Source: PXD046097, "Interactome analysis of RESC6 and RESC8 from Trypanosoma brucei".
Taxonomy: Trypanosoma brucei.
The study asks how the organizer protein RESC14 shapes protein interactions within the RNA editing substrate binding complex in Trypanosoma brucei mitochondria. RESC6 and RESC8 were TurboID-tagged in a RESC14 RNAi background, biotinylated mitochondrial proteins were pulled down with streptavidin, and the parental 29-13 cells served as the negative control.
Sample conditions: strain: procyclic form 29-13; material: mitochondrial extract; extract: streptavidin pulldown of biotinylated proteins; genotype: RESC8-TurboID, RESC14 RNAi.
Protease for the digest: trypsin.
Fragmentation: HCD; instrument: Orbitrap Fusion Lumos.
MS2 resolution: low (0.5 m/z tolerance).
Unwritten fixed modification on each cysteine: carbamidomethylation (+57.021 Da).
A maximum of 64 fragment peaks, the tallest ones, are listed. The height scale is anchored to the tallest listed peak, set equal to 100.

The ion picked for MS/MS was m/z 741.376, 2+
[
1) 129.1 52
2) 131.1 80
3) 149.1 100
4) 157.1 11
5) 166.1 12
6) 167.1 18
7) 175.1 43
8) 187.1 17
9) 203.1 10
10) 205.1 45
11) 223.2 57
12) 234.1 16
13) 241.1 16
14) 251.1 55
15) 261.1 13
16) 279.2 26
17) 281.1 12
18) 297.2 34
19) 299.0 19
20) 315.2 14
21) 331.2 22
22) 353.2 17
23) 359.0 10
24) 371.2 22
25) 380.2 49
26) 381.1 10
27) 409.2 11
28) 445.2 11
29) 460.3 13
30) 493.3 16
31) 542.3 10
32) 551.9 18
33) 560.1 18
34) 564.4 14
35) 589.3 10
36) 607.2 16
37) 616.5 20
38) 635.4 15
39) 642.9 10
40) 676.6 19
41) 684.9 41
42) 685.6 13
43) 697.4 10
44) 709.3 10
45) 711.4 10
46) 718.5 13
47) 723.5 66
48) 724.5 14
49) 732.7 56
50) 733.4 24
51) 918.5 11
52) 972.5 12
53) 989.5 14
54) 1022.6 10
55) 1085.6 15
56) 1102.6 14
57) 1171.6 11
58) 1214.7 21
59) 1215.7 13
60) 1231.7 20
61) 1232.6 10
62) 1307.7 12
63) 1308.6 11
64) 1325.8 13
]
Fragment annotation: y1 +R 175.1, y2 +R 331.2, y3 +E 460.3, y4 +E 589.3, y5 +E 718.5, y7 +AE 918.5, y8 +A 989.5, y9 +L 1102.6, y9^2+ 551.9, y10 +E 1231.7, y10^2+ 616.5, y11^2+ +H 684.9, b2 +LH 251.1, b3 +E 380.2, b4 +L 493.3, b5 +A 564.4, b6 +A 635.4, b9 +EEE 1022.6, b11 +ER 1307.7, y1-18 157.1, a2 223.2, parent-18^2+ 732.7, b3 iso1 381.1, y10 iso1 1232.6, b11 iso1 1308.6
Candidate: LHELAAEEEERR
Confidence: 99%
Other candidates: none in contention
Molecular formula: C61H100N20O23 | Calculated mass: 1480.7270 Da | Matched intensity: 40% | Backbone bonds with an ion: 11 of 11 | Protein: Protein arginine methyltransferase NDUFAF7 (Tb07.28B13.750, Q57WE9) | Protein's organism: Trypanosoma brucei | Observed mass: 1480.737 Da | Order not shown by the fragments: none